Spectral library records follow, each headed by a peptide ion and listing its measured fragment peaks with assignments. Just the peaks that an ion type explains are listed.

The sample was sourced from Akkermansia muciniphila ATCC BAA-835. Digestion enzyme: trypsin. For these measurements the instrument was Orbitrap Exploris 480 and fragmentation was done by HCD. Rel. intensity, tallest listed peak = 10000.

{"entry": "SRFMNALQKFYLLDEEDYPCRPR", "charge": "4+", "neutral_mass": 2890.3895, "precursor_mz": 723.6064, "mz_array": [1164.51, 1076.57, 1051.01, 1042.50, 1036.50, 972.47, 948.47, 920.47, 908.42, 906.43, 864.46, 834.89, 820.41, 791.40, 774.37, 753.36, 750.40, 719.60, 719.35, 707.33, 696.81, 693.86, 685.34, 679.33, 648.65, 640.27, 636.29, 628.34, 612.32, 611.31, 603.32, 582.76, 573.75, 538.79, 522.26, 518.24, 453.71, 424.22, 410.71, 396.20, 354.17, 345.65, 314.67, 311.14, 283.14, 272.17, 257.16, 242.15, 227.11, 175.12, 136.08, 120.08, 104.05, 102.05, 101.07], "intensity_array": [320, 1505, 1600, 333, 1862, 3930, 5990, 936, 10000, 353, 800, 8902, 5354, 2655, 402, 5247, 446, 2269, 1961, 5131, 3964, 778, 596, 831, 844, 1903, 1379, 1122, 3150, 1063, 1372, 3057, 295, 357, 560, 665, 810, 441, 304, 8242, 772, 399, 415, 623, 479, 616, 374, 529, 401, 527, 1637, 1990, 285, 668, 1126], "annotation": ["y9+", "b9+", "b17++", "b17-NH3++", "y16++", "y15++", "b8+", "a8+", "y14++", "y7+", "b14++", "y13++", "b7+", "y6+", "y6-NH3+", "y12++", "b12++", "prec-NH3++++ iso1", "prec-NH3++++", "b6+", "y11++", "b11++", "b11-NH3++", "a6+", "y15+++", "y10++", "b5+", "y5+", "b10++", "y5-NH3+", "b10-H2O++", "y9++", "y9-H2O++", "b9++", "b4+", "y8++", "y7++", "FYL internal", "b7++", "y6++", "b6++", "b6-NH3++", "y5++", "FY internal", "FY-CO internal", "y2+", "QK internal", "LQ internal", "b2-NH3+", "y1+", "Y immonium", "F immonium", "M immonium", "E immonium", "Q immonium"]}
Match confidence: 0.99